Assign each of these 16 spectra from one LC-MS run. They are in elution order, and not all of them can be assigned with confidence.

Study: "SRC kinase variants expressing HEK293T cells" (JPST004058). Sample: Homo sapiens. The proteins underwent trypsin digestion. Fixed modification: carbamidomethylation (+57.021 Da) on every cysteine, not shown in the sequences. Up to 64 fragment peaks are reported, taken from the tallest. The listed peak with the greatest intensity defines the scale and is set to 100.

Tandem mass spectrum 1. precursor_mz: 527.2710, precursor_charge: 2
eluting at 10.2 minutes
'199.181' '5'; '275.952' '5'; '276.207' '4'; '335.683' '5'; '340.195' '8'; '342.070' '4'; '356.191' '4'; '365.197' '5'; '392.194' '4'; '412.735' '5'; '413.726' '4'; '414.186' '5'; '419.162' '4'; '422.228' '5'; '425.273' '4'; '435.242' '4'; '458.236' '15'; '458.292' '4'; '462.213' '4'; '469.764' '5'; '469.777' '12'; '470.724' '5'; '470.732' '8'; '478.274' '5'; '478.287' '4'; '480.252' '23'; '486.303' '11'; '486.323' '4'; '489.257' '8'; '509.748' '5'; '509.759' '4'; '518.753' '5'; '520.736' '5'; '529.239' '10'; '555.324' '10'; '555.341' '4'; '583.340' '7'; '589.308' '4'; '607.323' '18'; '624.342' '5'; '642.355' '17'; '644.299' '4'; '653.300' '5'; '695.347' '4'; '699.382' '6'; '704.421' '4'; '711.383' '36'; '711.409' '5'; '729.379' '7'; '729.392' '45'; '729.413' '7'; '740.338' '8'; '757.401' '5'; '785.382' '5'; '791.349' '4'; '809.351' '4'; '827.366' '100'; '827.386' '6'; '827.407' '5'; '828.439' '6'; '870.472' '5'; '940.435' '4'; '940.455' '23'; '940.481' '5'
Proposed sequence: IISSS[+79.9663]PNKK
Probability correct: 0.98
PTMs: phosphorylation on S5; Theoretical neutral mass: 1052.5267 Da; Observed mass: 1052.527 Da
Explained peaks:
mz,ion
827.366,y7
729.392,y7-H3PO4
940.455,y8
642.355,y6-H3PO4
486.303,y4
555.324,y5-H3PO4
340.195,int. PNK
740.338,y6
470.732,y8^2
365.197,y7-H3PO4^2
414.186,y7^2
653.300,y5
199.181,a2
518.753,p-NH3^2
342.070,int. SSS[+79.9663]
478.287,p-H3PO4^2
462.213,y8-NH3^2
809.351,y7-H2O

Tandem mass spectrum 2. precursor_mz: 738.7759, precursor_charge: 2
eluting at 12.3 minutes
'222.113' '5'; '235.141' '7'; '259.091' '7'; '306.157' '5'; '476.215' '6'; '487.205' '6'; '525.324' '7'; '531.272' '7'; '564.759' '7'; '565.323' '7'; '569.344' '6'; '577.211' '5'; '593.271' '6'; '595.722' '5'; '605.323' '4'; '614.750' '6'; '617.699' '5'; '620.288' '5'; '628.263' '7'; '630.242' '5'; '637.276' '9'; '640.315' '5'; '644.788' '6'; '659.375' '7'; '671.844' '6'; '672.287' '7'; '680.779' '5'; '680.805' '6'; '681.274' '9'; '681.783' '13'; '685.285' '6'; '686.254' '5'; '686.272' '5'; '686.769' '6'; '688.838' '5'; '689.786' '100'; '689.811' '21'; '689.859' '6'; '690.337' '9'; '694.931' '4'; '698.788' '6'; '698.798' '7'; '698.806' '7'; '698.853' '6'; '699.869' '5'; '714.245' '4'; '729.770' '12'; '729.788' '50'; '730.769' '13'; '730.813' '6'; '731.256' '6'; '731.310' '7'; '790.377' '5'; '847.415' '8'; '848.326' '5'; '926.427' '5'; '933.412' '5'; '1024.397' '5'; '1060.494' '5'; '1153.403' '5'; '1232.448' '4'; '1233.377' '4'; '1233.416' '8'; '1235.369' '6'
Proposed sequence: RS[+79.9663]ECNMCNTPK
Probability correct: 0.80
Could also be: RSECNMCNT[+79.9663]PK, 0.05
The fragments leave the site open.
Observed mass: 1475.537 Da
Explained peaks (best match):
mz,ion
689.786,p-H3PO4^2
729.770,p-H2O^2
1024.397,y8
1233.377,b9
1232.448,b10-H3PO4

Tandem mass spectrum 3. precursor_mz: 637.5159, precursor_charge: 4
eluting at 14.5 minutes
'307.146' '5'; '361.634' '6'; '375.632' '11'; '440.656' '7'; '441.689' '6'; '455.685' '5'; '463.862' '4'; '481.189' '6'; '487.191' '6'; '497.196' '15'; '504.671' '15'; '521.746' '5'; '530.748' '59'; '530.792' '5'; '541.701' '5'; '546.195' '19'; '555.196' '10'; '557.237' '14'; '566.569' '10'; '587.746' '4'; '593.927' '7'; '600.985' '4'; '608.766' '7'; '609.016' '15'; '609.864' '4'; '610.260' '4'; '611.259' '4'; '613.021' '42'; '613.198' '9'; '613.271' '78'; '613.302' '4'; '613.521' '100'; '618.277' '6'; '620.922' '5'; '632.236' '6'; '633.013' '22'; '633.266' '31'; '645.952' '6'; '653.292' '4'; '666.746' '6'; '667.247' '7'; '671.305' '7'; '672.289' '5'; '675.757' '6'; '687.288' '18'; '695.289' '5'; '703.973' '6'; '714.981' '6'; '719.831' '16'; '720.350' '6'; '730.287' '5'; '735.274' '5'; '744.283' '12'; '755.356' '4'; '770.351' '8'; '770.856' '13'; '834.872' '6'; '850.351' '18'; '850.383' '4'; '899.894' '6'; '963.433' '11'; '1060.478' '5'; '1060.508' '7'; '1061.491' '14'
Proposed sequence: RDS[+79.9663]SSHEETPGSHPLYGHGECK
Probability correct: 0.45
Could also be: RDSSS[+79.9663]HEETPGSHPLYGHGECK, 0.30; RDSS[+79.9663]SHEETPGSHPLYGHGECK, 0.25
The fragments leave the site open.
Observed mass: 2546.034 Da
Explained peaks (best match):
mz,ion
613.521,p-H3PO4^4 13C2
613.271,p-H3PO4^4 13C
530.748,y9^2
613.021,p-H3PO4^4
633.266,p-NH3^4
633.013,p-H2O^4
546.195,b9-H2O^2
850.351,y7
687.288,y6
719.831,y13^2
504.671,b8^2
497.196,int. HEET
770.856,y14^2 13C
744.283,b13^2
375.632,b6^2
963.433,y8
555.196,b9^2
566.569,b15^3
613.198,b5
770.351,y14^2
671.305,y12^2
667.247,b12-H2O^2 13C
666.746,b12-H2O^2
834.872,y15^2
675.757,b12^2
632.236,b11^2
1060.478,y9
735.274,b13-H2O^2
521.746,y9-H2O^2
307.146,y2
620.922,b16^3
695.289,b13-H3PO4^2
455.685,b8-H3PO4^2

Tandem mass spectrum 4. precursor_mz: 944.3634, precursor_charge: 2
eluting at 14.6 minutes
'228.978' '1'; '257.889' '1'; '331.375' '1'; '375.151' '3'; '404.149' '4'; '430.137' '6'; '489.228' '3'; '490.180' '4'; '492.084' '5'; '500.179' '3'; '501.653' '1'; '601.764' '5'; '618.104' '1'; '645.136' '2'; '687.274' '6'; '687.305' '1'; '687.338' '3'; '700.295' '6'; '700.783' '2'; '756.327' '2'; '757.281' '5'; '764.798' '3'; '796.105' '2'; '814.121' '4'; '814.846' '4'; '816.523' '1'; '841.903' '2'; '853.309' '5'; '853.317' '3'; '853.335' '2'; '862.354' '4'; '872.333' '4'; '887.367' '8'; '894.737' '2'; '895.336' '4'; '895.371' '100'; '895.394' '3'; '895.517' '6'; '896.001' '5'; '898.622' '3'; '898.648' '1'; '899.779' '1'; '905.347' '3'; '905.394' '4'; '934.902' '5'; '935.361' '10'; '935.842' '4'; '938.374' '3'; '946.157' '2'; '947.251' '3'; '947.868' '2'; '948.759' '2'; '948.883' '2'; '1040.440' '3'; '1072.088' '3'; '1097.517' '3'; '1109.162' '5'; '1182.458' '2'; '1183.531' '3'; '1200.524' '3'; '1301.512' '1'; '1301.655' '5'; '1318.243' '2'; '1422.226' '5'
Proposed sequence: GSETDTDSEIHESAS[+79.9663]DK
Probability correct: 0.85
Could also be: GSETDTDSEIHES[+79.9663]ASDK, 0.10
The fragments leave the site open.
PTMs: phosphorylation on S15; Theoretical neutral mass: 1886.7055 Da; Observed mass: 1886.712 Da
Explained peaks (best match):
mz,ion
895.371,p-H3PO4^2
935.361,p-H2O^2
853.309,y7
757.281,y13^2
490.180,b5
872.333,y15^2
935.842,p-NH3^2
764.798,b15-H3PO4^2
489.228,y5-H3PO4
500.179,y4
375.151,b4
1182.458,y10
1301.512,b12

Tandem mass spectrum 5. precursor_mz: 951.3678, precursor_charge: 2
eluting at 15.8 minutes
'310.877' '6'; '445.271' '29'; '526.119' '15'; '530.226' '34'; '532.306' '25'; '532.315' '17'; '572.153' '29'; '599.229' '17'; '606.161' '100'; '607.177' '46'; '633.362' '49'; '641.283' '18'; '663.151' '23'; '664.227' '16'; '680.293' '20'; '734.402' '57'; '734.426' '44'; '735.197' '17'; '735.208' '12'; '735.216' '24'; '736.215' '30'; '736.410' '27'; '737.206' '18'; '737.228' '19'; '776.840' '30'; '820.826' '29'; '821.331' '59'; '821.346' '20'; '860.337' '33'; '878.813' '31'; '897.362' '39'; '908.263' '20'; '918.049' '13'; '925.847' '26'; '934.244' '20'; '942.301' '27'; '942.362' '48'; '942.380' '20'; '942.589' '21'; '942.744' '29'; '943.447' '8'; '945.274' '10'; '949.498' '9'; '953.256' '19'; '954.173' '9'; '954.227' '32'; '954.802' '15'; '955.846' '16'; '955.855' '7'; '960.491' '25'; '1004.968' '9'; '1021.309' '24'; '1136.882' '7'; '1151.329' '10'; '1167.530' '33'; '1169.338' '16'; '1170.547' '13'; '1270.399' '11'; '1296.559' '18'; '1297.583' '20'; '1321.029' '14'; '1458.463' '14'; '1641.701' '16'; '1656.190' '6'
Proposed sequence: TCTY[+79.9663]EGCSETTSQVAK
Probability correct: 0.90
PTMs: phosphorylation on Y4; Theoretical neutral mass: 1900.7220 Da; Observed mass: 1900.721 Da
Explained peaks:
mz,ion
606.161,b4
734.402,y7
633.362,y6
942.362,p-H2O^2
1167.530,y11
445.271,y4
820.826,y14^2
532.306,y5
934.244,b7-H2O
1296.559,y12
735.208,b5

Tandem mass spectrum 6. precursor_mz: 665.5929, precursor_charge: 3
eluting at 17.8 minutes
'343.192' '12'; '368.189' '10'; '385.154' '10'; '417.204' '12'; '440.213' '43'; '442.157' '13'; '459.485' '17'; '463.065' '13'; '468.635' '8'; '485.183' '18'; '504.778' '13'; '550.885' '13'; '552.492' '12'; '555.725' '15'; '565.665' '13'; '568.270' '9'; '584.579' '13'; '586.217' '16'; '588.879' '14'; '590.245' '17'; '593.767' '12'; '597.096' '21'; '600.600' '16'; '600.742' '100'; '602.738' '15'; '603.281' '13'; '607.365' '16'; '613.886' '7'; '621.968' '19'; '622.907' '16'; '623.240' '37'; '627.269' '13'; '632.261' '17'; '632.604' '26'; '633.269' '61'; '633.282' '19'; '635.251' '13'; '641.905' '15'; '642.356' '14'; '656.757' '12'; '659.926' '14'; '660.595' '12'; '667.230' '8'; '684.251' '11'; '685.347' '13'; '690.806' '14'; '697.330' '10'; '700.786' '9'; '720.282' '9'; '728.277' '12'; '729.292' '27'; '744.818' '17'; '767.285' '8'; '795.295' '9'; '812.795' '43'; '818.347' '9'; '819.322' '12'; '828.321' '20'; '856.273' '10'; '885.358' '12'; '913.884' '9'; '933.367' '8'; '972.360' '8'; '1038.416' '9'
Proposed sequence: AGLES[+79.9663]GAEPGDGDS[+79.9663]DTTKK
Probability correct: 0.55
Could also be: AGLES[+79.9663]GAEPGDGDSDT[+79.9663]TKK, 0.15; AGLES[+79.9663]GAEPGDGDSDTT[+79.9663]KK, 0.15
The fragments leave the site open.
Observed mass: 1993.757 Da
Explained peaks (best match):
mz,ion
600.742,y11^2
440.213,b5-H3PO4
812.795,y15^2
729.292,y14^2
828.321,y16-H3PO4^2
622.907,y17^3
659.926,p-NH3^3
442.157,int. PGDGD
417.204,y8-H3PO4^2
656.757,y12-NH3^2
568.270,b7-H3PO4
795.295,b8
700.786,y13^2
720.282,y14-H2O^2

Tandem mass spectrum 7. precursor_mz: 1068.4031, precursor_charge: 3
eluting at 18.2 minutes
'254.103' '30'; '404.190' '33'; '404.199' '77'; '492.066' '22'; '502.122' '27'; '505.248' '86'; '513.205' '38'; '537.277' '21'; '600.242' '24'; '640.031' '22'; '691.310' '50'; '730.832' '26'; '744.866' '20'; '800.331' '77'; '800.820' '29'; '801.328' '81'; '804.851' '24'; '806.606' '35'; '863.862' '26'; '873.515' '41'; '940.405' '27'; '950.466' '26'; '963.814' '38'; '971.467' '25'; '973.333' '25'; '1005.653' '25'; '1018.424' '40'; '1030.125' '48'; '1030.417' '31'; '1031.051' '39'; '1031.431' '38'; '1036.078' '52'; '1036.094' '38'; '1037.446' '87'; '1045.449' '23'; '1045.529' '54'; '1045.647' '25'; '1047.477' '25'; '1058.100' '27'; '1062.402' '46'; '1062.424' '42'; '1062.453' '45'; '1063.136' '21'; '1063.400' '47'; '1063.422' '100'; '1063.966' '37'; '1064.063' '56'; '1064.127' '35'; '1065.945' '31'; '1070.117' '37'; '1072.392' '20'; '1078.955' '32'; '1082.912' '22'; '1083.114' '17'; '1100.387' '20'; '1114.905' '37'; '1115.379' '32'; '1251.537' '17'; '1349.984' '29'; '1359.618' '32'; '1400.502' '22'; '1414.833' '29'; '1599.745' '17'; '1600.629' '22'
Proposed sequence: HSSNSSSGPVSSSSATQSS[+79.9663]SSDVDS[+79.9663]DATPCK
Probability correct: 0.10
Could also be: HSSNSSSGPVSSSSATQSSS[+79.9663]SDVDS[+79.9663]DATPCK, 0.10; HSSNSSSGPVSSSSATQS[+79.9663]SSSDVDS[+79.9663]DATPCK, 0.10; HSSNSSSGPVSSSSATQSSSS[+79.9663]DVDS[+79.9663]DATPCK, 0.10
The fragments leave the site open.
Observed mass: 3202.187 Da
Explained peaks (best match):
mz,ion
505.248,y4
404.199,y3
691.310,y6
1062.402,p-H2O^3
513.205,b5
1349.984,b27^2
940.405,b10
973.333,y8
600.242,b6
1400.502,b28^2
1072.392,y9

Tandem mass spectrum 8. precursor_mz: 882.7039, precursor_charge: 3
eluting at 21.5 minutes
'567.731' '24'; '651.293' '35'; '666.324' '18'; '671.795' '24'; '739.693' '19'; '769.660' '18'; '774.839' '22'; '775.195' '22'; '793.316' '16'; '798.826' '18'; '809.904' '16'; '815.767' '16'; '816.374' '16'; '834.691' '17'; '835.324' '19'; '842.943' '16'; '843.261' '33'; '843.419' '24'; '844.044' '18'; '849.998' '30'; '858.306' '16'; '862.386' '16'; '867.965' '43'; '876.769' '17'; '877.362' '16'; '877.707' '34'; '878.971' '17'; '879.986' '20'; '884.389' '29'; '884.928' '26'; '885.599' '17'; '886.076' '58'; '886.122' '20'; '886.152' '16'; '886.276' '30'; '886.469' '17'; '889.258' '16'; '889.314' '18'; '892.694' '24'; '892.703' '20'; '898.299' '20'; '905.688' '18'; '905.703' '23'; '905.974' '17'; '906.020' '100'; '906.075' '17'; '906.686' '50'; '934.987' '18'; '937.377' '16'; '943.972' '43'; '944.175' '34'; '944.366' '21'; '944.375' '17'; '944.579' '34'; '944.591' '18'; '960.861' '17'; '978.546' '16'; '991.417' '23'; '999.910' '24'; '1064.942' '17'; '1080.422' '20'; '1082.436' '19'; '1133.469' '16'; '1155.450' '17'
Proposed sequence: no confident match
Observed mass: 2645.090 Da

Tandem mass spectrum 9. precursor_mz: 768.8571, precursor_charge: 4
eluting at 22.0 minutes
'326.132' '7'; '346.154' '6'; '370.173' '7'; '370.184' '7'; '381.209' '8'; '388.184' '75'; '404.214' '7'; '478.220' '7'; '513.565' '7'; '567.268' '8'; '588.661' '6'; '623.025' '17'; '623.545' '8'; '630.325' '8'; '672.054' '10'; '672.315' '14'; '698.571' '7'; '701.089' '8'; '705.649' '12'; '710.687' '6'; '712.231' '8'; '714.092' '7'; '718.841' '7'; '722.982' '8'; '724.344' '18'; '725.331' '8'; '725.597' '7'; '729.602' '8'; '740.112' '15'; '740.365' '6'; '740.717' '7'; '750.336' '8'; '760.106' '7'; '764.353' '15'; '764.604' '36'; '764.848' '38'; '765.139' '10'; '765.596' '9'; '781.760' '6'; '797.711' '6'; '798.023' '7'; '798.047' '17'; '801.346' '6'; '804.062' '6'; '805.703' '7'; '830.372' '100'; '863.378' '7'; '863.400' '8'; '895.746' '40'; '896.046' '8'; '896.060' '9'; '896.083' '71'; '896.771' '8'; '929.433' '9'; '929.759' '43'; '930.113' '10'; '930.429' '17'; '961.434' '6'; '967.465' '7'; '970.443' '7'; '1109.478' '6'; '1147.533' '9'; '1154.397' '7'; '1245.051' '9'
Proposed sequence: ASQTPVPPGAPS[+79.9663]PDKDPAKES[+79.9663]PKPEEQK
Probability correct: 0.90
PTMs: phosphorylation on S12 and phosphorylation on S21; Theoretical neutral mass: 3071.3890 Da; Observed mass: 3071.399 Da
Explained peaks:
mz,ion
830.372,y22^3
388.184,b4
896.083,y24^3 13C
895.746,y24^3
764.848,p-NH3^4 13C
764.604,p-NH3^4
724.344,y12^2
764.353,p-H2O^4
1245.051,y22^2
929.433,y25^3
1147.533,y21-H3PO4^2
722.982,y18^3
863.400,y23^3
567.268,b6-NH3
370.173,b4-H2O
798.023,y21^3
404.214,y3
1109.478,b21^2

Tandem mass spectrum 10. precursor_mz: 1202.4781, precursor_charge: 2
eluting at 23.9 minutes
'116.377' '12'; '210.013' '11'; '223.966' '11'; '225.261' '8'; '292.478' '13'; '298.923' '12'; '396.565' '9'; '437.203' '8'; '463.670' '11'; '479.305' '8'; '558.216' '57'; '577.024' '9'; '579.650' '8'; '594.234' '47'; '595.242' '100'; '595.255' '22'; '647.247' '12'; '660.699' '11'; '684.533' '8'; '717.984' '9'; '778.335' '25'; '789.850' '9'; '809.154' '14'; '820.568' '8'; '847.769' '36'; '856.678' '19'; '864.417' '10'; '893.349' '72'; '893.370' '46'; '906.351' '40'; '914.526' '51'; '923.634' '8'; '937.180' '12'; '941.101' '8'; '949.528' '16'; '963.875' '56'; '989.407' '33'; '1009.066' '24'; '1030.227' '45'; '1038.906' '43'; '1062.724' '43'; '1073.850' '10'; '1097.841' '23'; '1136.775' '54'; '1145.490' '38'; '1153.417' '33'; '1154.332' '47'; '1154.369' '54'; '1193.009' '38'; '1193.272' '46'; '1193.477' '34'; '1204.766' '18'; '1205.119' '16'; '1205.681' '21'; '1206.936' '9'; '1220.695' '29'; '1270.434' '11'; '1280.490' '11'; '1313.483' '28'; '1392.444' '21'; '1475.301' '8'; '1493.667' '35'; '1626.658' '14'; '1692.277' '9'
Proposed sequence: SEVYDPSDPTGSDS[+79.9663]SAPGSSPER
Probability correct: 0.25
Could also be: SEVYDPSDPTGSDSS[+79.9663]APGSSPER, 0.20; SEVYDPSDPTGSDSSAPGSS[+79.9663]PER, 0.10
The fragments leave the site open.
Observed mass: 2402.942 Da
Explained peaks (best match):
mz,ion
893.349,b8
594.234,b5
1193.477,p-H2O^2
1313.483,y13
778.335,b7
1626.658,y16

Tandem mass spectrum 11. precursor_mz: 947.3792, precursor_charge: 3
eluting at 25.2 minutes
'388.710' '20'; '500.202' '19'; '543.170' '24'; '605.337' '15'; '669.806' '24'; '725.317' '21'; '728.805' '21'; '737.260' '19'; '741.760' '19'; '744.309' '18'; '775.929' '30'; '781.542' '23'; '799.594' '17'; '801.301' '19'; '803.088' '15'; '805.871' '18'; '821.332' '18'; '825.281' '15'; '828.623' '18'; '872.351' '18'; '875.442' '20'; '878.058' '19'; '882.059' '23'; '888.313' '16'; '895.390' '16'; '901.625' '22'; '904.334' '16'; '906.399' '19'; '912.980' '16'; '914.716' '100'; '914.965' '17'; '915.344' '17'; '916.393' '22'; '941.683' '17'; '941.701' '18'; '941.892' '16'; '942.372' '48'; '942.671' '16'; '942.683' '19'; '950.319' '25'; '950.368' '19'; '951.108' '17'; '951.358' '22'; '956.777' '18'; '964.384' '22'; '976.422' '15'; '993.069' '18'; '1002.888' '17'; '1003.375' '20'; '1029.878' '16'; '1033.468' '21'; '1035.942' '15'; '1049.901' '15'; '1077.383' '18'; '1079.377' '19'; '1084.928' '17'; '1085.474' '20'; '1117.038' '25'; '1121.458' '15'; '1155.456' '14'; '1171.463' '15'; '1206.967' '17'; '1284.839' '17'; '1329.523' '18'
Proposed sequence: no peptide assigned
Observed mass: 2839.116 Da

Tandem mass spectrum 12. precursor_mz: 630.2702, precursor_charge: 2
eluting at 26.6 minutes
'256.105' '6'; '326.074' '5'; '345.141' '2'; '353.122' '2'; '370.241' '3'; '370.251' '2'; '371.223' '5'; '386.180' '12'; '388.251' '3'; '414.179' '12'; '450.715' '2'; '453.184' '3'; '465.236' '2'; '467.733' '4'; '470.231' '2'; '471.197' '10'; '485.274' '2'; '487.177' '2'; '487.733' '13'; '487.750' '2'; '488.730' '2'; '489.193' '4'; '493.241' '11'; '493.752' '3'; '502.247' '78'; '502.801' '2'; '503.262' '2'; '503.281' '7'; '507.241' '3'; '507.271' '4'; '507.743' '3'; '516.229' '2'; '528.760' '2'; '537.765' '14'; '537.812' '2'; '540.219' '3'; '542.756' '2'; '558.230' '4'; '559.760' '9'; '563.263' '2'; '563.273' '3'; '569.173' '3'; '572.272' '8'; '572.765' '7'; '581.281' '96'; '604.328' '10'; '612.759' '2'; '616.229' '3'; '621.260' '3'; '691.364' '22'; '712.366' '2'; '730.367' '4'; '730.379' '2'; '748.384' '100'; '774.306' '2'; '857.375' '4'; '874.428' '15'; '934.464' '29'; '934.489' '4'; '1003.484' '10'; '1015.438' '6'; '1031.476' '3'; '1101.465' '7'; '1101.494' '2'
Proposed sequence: SAS[+79.9663]WGSTDQLK
Probability correct: 0.99
PTMs: phosphorylation on S3; Theoretical neutral mass: 1258.5231 Da; Observed mass: 1258.526 Da
Explained peaks:
mz,ion
748.384,y7
581.281,p-H3PO4^2
502.247,y9-H3PO4^2
934.464,y8
691.364,y6
537.765,y10-H3PO4^2
414.179,b4-H3PO4
471.197,b5-H3PO4
604.328,y5
1003.484,y9-H3PO4
503.281,y4
1101.465,y9
1015.438,b10-H3PO4
326.074,b3
371.223,y3-NH3
730.367,y7-H2O
558.230,b6-H3PO4
467.733,y8^2
370.241,y3-H2O
388.251,y3
569.173,b5
621.260,p-H2O^2
485.274,y4-H2O
345.141,int. TDQ
774.306,b8-H3PO4

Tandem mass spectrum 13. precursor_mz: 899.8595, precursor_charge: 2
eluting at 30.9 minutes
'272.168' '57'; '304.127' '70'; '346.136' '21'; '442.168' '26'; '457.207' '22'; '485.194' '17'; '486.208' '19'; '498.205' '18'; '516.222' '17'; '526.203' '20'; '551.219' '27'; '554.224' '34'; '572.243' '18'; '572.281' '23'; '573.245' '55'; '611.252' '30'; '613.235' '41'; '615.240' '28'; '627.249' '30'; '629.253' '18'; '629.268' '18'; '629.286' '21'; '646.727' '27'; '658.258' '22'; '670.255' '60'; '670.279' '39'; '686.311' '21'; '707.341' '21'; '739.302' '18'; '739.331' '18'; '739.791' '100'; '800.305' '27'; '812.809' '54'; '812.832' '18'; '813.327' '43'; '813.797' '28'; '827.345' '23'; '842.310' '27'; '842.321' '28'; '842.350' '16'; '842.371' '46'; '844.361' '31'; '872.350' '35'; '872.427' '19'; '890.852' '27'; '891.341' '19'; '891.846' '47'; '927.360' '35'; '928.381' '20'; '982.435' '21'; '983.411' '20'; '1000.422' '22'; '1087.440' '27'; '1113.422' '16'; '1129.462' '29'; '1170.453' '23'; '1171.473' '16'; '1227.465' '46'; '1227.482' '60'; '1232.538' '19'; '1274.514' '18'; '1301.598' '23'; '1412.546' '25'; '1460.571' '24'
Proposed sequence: SSFYSGGWQEGSSS[+79.9663]PR
Probability correct: 0.95
PTMs: phosphorylation on S14; Theoretical neutral mass: 1797.6996 Da; Observed mass: 1797.704 Da
Explained peaks:
mz,ion
304.127,b3-H2O
670.255,y6
1227.482,y11
272.168,y2
613.235,y5
927.360,y8
872.350,b8
554.224,b5-H2O
844.361,a8
611.252,b6-H2O
1129.462,b10
890.852,p-H2O^2
1460.571,y13-NH3
1170.453,y10
572.281,y6-H3PO4
457.207,a4
1000.422,b9
526.203,y4
891.341,p-NH3^2
739.302,y13^2
572.243,b5
629.253,b6
812.832,y14^2
485.194,b4
1113.422,y9

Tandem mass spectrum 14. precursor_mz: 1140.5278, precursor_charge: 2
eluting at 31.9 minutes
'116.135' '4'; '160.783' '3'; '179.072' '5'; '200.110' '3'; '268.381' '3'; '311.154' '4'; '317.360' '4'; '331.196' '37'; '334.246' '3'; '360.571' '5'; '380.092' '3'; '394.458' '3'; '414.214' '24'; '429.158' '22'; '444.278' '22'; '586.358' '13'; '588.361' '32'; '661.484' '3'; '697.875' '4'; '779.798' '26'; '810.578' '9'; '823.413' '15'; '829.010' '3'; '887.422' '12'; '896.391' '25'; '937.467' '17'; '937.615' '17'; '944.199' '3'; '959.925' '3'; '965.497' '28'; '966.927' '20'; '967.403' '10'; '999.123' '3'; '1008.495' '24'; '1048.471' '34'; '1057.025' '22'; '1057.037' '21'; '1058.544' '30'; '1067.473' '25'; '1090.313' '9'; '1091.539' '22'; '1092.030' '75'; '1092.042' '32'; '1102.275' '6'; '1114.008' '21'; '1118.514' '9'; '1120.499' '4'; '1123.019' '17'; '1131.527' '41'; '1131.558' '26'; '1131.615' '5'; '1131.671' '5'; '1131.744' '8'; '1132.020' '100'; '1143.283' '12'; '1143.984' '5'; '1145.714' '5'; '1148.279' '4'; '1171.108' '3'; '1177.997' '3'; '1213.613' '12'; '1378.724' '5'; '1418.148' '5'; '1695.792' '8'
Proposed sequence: S[+79.9663]PSTTYLHTPTPSEDAAIPSK
Probability correct: 0.75
Could also be: SPSTTYLHT[+79.9663]PTPSEDAAIPSK, 0.10
The fragments leave the site open.
Observed mass: 2279.041 Da
Explained peaks (best match):
mz,ion
1132.020,p-NH3^2
1131.527,p-H2O^2
331.196,y3
1092.042,p-H3PO4^2 13C
1067.473,b20^2
414.214,int. YLH
1008.495,y19^2
444.278,y4
1057.025,y20^2
429.158,int. PSED
1091.539,p-H3PO4^2
586.358,y6
967.403,b8

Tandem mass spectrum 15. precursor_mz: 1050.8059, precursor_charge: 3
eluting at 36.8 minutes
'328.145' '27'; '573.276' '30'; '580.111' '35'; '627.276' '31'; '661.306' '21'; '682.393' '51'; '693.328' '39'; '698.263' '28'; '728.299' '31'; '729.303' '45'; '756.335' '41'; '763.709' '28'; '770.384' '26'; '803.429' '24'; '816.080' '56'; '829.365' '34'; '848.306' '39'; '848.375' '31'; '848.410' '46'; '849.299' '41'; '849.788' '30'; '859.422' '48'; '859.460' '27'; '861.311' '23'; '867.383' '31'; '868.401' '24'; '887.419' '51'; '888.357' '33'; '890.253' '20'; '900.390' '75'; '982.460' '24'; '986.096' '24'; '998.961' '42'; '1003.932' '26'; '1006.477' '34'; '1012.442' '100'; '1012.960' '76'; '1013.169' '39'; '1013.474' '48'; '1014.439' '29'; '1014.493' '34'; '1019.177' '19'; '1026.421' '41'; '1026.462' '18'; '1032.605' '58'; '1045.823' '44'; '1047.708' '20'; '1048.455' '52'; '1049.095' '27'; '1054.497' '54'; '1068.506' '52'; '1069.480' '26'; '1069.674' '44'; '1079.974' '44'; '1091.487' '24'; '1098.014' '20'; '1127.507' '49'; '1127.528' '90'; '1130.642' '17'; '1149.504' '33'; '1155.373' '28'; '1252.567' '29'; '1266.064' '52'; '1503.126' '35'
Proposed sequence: VEGSPTEEANLPTELQDNSLS[+79.9663]PAASEAGEK
Probability correct: 0.60
Observed mass: 3149.396 Da
Explained peaks:
mz,ion
1012.442,y19^2
1127.528,b11
900.390,b9
859.422,y9
1026.421,y10
829.365,b8
728.299,y14^2
1014.439,b10
1003.932,y19-NH3^2

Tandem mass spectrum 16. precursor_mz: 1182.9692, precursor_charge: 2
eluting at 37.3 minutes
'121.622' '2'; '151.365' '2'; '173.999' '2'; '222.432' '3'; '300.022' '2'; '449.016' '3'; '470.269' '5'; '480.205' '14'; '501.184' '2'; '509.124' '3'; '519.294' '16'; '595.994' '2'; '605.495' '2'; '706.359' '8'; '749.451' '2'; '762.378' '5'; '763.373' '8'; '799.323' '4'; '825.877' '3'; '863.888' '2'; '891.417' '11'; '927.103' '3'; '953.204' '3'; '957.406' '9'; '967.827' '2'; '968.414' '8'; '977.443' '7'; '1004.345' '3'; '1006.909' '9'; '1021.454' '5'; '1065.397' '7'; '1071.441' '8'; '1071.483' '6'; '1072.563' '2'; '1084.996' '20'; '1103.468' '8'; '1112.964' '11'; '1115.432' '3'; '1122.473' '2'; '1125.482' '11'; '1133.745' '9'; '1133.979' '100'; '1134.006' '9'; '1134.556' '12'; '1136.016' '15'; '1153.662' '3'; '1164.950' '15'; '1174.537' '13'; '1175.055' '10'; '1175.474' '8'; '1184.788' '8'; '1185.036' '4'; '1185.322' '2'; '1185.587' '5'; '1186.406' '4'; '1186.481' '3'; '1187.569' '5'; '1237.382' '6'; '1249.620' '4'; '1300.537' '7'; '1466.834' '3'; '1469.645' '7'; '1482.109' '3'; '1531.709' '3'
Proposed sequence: [-17.0265]-QDKPMDTS[+79.9663]VLS[+79.9663]EEGGEPFQK
Probability correct: 0.85
Could also be: [-17.0265]-QDKPMDT[+79.9663]SVLS[+79.9663]EEGGEPFQK, 0.05
The fragments leave the site open.
PTMs: cyclisation to pyroglutamate on the N-terminus, phosphorylation on S8 and phosphorylation on S11; Theoretical neutral mass: 2363.9270 Da; Observed mass: 2363.924 Da
Explained peaks (best match):
mz,ion
1133.979,p-H3PO4^2
519.294,y4
891.417,y8
1065.397,b9
1300.537,y11
762.378,y7
799.323,b7